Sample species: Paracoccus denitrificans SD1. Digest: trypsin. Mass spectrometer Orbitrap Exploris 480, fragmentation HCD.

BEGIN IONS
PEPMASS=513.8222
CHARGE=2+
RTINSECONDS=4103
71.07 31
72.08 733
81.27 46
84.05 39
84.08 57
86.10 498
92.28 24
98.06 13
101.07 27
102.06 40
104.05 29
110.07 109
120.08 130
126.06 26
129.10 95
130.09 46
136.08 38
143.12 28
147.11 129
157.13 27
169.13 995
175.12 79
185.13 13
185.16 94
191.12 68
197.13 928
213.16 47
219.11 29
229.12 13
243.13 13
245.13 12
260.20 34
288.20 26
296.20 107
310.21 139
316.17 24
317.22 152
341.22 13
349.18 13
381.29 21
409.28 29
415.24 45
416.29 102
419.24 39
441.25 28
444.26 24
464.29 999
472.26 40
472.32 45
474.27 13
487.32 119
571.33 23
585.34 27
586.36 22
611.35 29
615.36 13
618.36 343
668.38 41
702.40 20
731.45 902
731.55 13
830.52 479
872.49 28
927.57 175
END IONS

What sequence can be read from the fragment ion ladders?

Given a precursor m/z of 513.8222 and a charge of 2+, the neutral mass equals 1025.630 Da.

y ions: C-terminus first, starting mass water plus a proton (19.018):
y1 147.11: +128.09 = K
y2 260.20: +113.09 = L/I
y3 317.22: +57.02 = G
y4 416.29: +99.07 = V
y5 487.32: +71.03 = A
y6 618.36: +131.04 = M
y7 731.45: +113.09 = L/I
y8 830.52: +99.07 = V
y9 927.57: +97.05 = P
Gap between the last y ion and the whole peptide (MH+): 99.07 = V

The b ladder begins at 1.007 (a proton) and is read from the N-terminus:
b2 197.13: +196.12 = a gap that fits P + V (order open)
b3 296.20: +99.07 = V
b4 409.28: +113.08 = L/I
b6 611.35: +202.07 = a gap that fits A + M, or C + V, or D + S (order open)

We match the spectrum to VPVIMAVGLK, calculated mass 1025.631 Da. Caveat: nothing in these steps tells L from I.

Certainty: almost certain, 99%
Explained peaks: 147.11 (y1) | 260.20 (y2) | 317.22 (y3) | 416.29 (y4) | 487.32 (y5) | 618.36 (y6) | 731.45 (y7) | 830.52 (y8) | 927.57 (y9) | 464.29 (y9^2+) | 197.13 (b2) | 296.20 (b3) | 409.28 (b4) | 611.35 (b6) | 129.10 (y1-18) | 130.09 (y1-17) | 169.13 (a2) | 381.29 (a4) | 185.16 (internal-VI-28) | 213.16 (internal-VI) | 245.13 (internal-IM) | 310.21 (internal-PVI) | 316.17 (internal-IMA) | 341.22 (internal-AVGL) | 415.24 (internal-VIMA) | 441.25 (internal-PVIM) | 72.08 (immonium V) | 84.08 (immonium K-17) | 86.10 (immonium L/I) | 104.05 (immonium M)
Likely co-fragmented peptide: AFLAEHGLSPVPFR (3+, m/z 514.28): 175.12 (y1) | 219.11 (b2) | 419.24 (y3) | 615.36 (y5) | 702.40 (y6) | 872.49 (y8)